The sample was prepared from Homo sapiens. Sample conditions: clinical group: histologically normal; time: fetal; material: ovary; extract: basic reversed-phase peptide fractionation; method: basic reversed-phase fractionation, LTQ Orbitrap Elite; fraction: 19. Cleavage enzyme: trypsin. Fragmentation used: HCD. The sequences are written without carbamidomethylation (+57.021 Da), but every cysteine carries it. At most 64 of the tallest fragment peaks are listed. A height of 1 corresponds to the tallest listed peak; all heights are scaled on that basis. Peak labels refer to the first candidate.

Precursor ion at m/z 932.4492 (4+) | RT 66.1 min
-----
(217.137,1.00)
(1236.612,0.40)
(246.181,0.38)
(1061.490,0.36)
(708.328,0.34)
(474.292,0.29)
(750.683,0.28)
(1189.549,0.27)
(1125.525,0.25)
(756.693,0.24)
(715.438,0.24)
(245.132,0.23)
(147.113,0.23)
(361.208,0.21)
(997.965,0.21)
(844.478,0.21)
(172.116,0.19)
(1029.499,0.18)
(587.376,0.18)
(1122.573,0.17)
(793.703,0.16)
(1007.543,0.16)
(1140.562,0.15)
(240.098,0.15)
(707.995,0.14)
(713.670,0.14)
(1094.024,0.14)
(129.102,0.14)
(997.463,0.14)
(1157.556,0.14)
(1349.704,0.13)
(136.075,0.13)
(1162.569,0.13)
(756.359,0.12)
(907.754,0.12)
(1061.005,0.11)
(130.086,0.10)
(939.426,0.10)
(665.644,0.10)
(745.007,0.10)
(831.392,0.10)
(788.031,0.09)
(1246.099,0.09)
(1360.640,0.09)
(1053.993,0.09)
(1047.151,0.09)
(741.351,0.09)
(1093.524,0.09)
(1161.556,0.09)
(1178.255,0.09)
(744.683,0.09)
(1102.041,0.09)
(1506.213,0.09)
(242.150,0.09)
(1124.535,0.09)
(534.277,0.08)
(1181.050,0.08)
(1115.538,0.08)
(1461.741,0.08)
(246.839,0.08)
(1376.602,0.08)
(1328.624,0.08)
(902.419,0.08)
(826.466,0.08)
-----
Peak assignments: a2 (217.137); y10 (1236.612); y2 (246.181); b17 2+ (1061.490); b17 3+ M+1 (708.328); y4 (474.292); b18 3+ (750.683); b19 2+ (1189.549); b18 2+ (1125.525); y6 (715.438); b2 (245.132); y1 (147.113); y3 (361.208); b16 2+ M+1 (997.965); y7 (844.478); y5 (587.376); y9 (1122.573); y8 (1007.543); b17 3+ (707.995); y1-H2O (129.102); b16 2+ (997.463); b10-CH4SO (1157.556); y11 (1349.704); immonium Y (136.075); y1-NH3 (130.086); b20 2+ (1246.099); y28 3+ (1161.556); QL internal (242.150); y7-H2O (826.466)
Top candidate: MLTDKEREM[+15.9949]AEIRDQMQQQLNDYEQLLDVK (prob. 0.50) / MLTDKEREMAEIRDQM[+15.9949]QQQLNDYEQLLDVK (prob. 0.40)
Source protein: Lamin-B1 (LMNB1, P20700)
Taxon: Homo sapiens